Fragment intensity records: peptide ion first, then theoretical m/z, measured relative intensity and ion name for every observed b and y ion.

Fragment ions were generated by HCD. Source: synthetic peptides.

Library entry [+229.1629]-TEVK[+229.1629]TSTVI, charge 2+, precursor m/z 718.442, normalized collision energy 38
231.170 4 y(2)+
331.218 19 b(1)+
458.797 20 b(4)++
460.260 40 b(2)+
509.321 19 b(5)++
552.837 54 b(6)++
553.337 14 y(8)++
559.329 26 b(3)+
603.361 100 b(7)++
652.895 45 b(8)++
877.556 12 y(6)+
976.624 9 y(7)+
1105.667 9 y(8)+

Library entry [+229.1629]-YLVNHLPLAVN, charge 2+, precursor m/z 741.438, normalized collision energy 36
133.061 6 y(1)+
232.129 3 y(2)+
303.166 2 y(3)+
393.234 7 b(1)+
428.748 61 b(5)++
485.290 27 b(6)++
506.318 15 b(2)+
513.303 12 y(5)+
533.816 7 b(7)++
590.358 9 b(8)++
605.386 22 b(3)+
625.877 3 b(9)++
626.387 2 y(6)+
675.411 1 b(10)++
719.429 100 b(4)+
856.488 60 b(5)+
969.572 23 b(6)+

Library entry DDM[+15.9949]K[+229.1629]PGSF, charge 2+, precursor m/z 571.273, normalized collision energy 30
166.086 15 y(1)+
231.061 4 b(2)+
253.118 18 y(2)+
310.140 5 y(3)+
368.181 12 b(4)++
378.097 8 b(3)+
407.193 100 y(4)+
416.707 3 b(5)++
445.218 5 b(6)++
456.247 3 y(6)++
488.734 18 b(7)++
735.354 82 b(4)+
764.450 14 y(5)+
889.429 3 b(6)+

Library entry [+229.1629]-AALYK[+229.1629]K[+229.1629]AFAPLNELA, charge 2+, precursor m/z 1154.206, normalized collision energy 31
301.207 7 b(1)+
372.244 8 b(2)+
446.225 2 y(4)+
485.328 10 b(3)+
648.392 7 b(4)+
656.361 30 y(6)+
717.476 17 b(7)++
727.398 9 y(7)+
791.010 42 b(8)++
826.529 100 b(9)++
830.514 1 y(11)++
874.467 1 y(8)+
875.055 5 b(10)++
912.045 3 y(12)++
931.597 28 b(11)++
968.587 2 y(13)++
988.619 30 b(12)++
1004.106 5 y(14)++
1005.650 7 b(5)+
1053.140 69 b(13)++
1109.682 55 b(14)++
1302.762 4 y(10)+
1362.908 4 b(6)+
1433.945 5 b(7)+
1581.013 6 b(8)+
1652.050 13 b(9)+
1660.020 2 y(11)+
1823.083 1 y(12)+

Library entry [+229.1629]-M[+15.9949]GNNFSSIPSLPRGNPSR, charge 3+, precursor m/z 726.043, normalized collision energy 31
175.119 100 y(1)+
540.799 33 y(10)++
900.461 100 y(17)++
1001.504 33 b(17)++